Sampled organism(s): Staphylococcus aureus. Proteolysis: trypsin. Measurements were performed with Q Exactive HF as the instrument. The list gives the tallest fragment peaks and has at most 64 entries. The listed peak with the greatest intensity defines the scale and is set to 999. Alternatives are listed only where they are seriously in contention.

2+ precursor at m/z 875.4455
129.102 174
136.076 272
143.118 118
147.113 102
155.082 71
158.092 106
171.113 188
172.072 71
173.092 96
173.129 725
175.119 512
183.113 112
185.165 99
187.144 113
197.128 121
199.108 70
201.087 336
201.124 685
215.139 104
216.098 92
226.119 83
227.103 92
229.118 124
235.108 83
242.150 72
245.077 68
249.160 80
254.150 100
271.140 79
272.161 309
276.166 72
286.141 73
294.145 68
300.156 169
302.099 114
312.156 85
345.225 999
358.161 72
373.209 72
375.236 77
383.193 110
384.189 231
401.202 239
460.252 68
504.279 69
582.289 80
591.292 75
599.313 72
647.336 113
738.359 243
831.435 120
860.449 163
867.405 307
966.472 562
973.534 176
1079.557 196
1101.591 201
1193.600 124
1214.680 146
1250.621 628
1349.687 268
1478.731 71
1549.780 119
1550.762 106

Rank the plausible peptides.
TVAEVGNIVEFMDGLR
P(correct): 99%

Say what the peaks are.
143.118 = internal-VA-CO, 158.092 = y1-NH3, 171.113 = internal-VA, 172.072 = internal-GN, 173.092 = internal-AE-CO, 173.129 = a2, 175.119 = y1, 183.113 = b2-H2O, 201.087 = internal-AE, 201.124 = b2, 229.118 = internal-EV, 254.150 = b3-H2O, 271.140 = internal-VGN, 272.161 = b3, 286.141 = internal-EVG, 300.156 = internal-VAE, 345.225 = y3, 373.209 = a4, 383.193 = b4-H2O, 401.202 = b4, 460.252 = y4, 591.292 = y5, 738.359 = y6, 867.405 = y7, 966.472 = y8, 1079.557 = y9, 1193.600 = y10, 1250.621 = y11, 1349.687 = y12, 1478.731 = y13, 1549.780 = y14

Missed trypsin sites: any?
The peptide contains none.